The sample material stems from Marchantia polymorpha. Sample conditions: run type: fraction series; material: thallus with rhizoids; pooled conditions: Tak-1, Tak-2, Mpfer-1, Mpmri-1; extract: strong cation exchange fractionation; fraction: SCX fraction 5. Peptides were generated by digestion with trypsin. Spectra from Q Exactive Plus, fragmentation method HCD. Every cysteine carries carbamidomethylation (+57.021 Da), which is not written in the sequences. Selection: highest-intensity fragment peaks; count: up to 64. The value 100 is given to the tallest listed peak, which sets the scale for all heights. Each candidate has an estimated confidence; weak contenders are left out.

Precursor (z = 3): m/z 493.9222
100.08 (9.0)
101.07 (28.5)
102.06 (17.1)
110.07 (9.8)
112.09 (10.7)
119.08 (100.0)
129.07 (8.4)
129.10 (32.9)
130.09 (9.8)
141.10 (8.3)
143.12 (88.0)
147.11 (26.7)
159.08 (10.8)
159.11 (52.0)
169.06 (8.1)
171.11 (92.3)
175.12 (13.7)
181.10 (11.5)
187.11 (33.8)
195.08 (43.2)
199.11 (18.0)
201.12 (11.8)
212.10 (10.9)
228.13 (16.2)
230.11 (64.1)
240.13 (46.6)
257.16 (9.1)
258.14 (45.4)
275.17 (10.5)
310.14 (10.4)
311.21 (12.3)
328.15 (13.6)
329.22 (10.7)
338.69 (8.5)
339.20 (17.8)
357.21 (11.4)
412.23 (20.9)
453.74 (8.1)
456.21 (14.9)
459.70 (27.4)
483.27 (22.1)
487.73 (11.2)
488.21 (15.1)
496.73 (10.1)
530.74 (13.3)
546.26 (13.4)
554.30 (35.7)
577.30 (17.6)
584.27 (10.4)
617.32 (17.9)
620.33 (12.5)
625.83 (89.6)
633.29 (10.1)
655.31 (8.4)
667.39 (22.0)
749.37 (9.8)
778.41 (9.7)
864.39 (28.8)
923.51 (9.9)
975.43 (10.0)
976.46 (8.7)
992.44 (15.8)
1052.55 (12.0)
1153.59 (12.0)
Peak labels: 147.11 [y1 +K], 275.17 [y2 +Q], 412.23 [y3 +H], 483.27 [y4 +A], 554.30 [y5 +A], 667.39 [y6 +L], 923.51 [y8 +QQ], 1052.55 [y9 +E], 1153.59 [y10 +T], 577.30 [y10²⁺], 625.83 [y11²⁺ +P], 230.11 [b2 +TQ], 129.10 [y1-H2O], 130.09 [y1-NH3], 257.16 [y2-H2O], 258.14 [y2-NH3], 778.41 [y7-NH3], 453.74 [y8-NH3²⁺], 617.32 [y11-NH3²⁺], 212.10 [b2-H2O], 310.14 [b3-NH3], 328.15 [int PTE], 456.21 [int QPTE], 584.27 [int PTEQQ], 101.07 [imm(Q)], 102.06 [imm(E)], 110.07 [imm(H)]
Assignment: TQPTEQQLAAHQK
Probability: 0.99
Calculated monoisotopic mass: 1478.7478 Da; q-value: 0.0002; Measured neutral mass: 1478.745 Da; Order taken from the database: T1-Q2